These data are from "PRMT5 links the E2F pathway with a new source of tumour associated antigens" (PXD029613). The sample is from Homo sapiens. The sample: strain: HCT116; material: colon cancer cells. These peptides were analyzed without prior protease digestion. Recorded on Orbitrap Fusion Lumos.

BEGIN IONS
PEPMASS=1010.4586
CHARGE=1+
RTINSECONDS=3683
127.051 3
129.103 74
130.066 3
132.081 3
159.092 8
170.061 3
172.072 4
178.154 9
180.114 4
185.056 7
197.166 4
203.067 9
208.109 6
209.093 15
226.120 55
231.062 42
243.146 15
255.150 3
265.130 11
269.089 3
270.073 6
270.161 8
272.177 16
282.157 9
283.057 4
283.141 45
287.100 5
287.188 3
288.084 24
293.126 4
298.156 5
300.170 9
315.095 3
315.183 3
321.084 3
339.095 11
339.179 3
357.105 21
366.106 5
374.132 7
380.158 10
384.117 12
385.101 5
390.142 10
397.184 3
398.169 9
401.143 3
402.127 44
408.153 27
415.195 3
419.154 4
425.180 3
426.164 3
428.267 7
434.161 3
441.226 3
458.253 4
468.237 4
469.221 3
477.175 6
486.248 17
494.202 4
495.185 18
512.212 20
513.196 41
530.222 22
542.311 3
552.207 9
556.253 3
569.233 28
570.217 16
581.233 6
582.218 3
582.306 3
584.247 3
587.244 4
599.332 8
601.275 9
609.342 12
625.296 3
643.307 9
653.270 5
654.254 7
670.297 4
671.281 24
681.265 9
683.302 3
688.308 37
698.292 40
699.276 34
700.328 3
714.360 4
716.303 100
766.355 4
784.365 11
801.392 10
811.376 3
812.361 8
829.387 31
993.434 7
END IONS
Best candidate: DDGNKWLY
Estimated confidence: confident, 99%
Elemental formula: C46H63N11O15; Theoretical neutral mass: 1009.4505 Da; Cleavages seen: 6 of 7; Source protein: 26S proteasome non-ATPase regulatory subunit 2 (PSMD2, Q13200); Location: 393-400; Neutral mass: 1009.451 Da; Residues whose order the peaks leave open: none
Peaks accounted for:
- 159.092: W immonium
- 203.067: a(2)
- 231.062: b(2)
- 287.100: internal DGN
- 288.084: b(3)
- 300.170: internal GNK
- 374.132: a(4)
- 384.117: b(4)-H2O
- 385.101: b(4)-NH3
- 402.127: b(4)
- 415.195: internal DGNK
- 428.267: internal KWL
- 486.248: internal GNKW
- 512.212: b(5)-H2O
- 513.196: b(5)-NH3
- 530.222: b(5)
- 542.311: internal NKWL
- 609.342: y(4)
- 688.308: a(6)
- 698.292: b(6)-H2O
- 699.276: b(6)-NH3
- 716.303: b(6)
- 801.392: a(7)
- 811.376: b(7)-H2O
- 812.361: b(7)-NH3
- 829.387: b(7)
- 993.434: prec-NH3